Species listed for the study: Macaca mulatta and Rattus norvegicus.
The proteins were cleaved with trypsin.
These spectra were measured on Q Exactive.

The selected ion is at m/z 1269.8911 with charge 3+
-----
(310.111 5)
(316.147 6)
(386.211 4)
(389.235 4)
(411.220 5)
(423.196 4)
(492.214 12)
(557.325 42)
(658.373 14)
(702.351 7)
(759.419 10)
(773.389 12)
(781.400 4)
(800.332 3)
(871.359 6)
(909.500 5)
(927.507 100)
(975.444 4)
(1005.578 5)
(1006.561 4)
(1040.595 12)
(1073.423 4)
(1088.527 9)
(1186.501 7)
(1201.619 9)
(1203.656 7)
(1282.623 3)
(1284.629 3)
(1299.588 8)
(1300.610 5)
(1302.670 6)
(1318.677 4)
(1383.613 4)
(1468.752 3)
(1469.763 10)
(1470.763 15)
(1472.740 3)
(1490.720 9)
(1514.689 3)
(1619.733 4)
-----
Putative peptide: GHDLS[Phospho]PLASDILTNTS[Phospho]GSM[Oxidation]DEGDDYLPATTPALEK - 35%; alternatively GHDLS[Phospho]PLASDILTNTSGS[Phospho]M[Oxidation]DEGDDYLPATTPALEK - 35%; alternatively GHDLS[Phospho]PLASDILTNT[Phospho]SGSM[Oxidation]DEGDDYLPATTPALEK - 15%; alternatively anything else - 15%
The peaks do not settle the modification site.
Precursor neutral mass: 3806.651 Da
Peak assignments (top candidate): 310.111: b3 | 316.147: internal SDI | 389.235: y3 | 411.220: internal PALE | 423.196: b4 | 492.214: b5-H3PO4 | 557.325: y5 | 658.373: y6 | 702.351: b7-H3PO4 | 759.419: y7 | 773.389: b8-H3PO4 | 800.332: b7 | 871.359: b8 | 909.500: y9-H2O | 927.507: y9 | 975.444: b10-H3PO4 | 1040.595: y10 | 1073.423: b10 | 1088.527: b11-H3PO4 | 1186.501: b11 | 1201.619: b12-H3PO4 | 1203.656: y11 | 1299.588: b12 | 1302.670: b13-H3PO4 | 1318.677: y12 | 1472.740: y14-H2O | 1490.720: y14 | 1514.689: b14